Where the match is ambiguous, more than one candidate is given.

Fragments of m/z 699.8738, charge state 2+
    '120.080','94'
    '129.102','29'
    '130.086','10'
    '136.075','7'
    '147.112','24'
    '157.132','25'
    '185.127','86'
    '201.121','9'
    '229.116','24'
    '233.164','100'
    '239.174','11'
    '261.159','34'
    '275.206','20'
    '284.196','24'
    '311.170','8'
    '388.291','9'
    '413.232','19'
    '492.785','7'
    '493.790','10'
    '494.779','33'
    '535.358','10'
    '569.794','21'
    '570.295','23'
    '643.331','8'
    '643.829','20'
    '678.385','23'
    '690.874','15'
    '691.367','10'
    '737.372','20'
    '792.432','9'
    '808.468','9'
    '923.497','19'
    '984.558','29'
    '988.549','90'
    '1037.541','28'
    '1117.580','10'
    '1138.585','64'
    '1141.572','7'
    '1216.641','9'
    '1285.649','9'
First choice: LFTNDC[Carbamidomethyl]IFLKK
Posterior probability: 99%
Modifications: carbamidomethylation on C6; Formula: C65H103N15O17S; Monoisotopic mass: 1397.7377 Da; Precursor error: -3.3 ppm; Matched intensity: 53%; Bond coverage: 9 of 10; Protein match: LysM and putative peptidoglycan-binding domain-containing protein 2 (LYSMD2, Q8IV50); Species: Homo sapiens
Marked peaks: 233.164 [a2] | 120.080 [immonium F] | 1138.585 [y9] | 261.159 [b2] | 129.102 [y1-H2O] | 1037.541 [y8] | 147.112 [y1] | 570.295 [y9++ M+1] | 569.794 [y9++] | 275.206 [y2] | 923.497 [y7] | 690.874 [prec-H2O++] | 535.358 [y4] | 691.367 [prec-NH3++] | 130.086 [y1-NH3] | 388.291 [y3] | 1285.649 [y10] | 808.468 [y6] | 643.331 [y10++]

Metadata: The sample comes from Homo sapiens. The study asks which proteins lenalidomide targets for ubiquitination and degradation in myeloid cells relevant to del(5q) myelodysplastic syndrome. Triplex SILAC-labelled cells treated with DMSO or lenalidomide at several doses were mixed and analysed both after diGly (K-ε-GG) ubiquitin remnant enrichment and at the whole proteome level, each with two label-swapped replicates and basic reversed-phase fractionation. Experimental condition: extract: whole proteome; method: triplex SILAC (light/medium/heavy), basic reversed-phase fractionation, Q Exactive; silac mix: light lenalidomide 1 uM, medium lenalidomide 10 uM, heavy DMSO; fraction: 23. Protease for the digest: trypsin. Peptides were fragmented with HCD.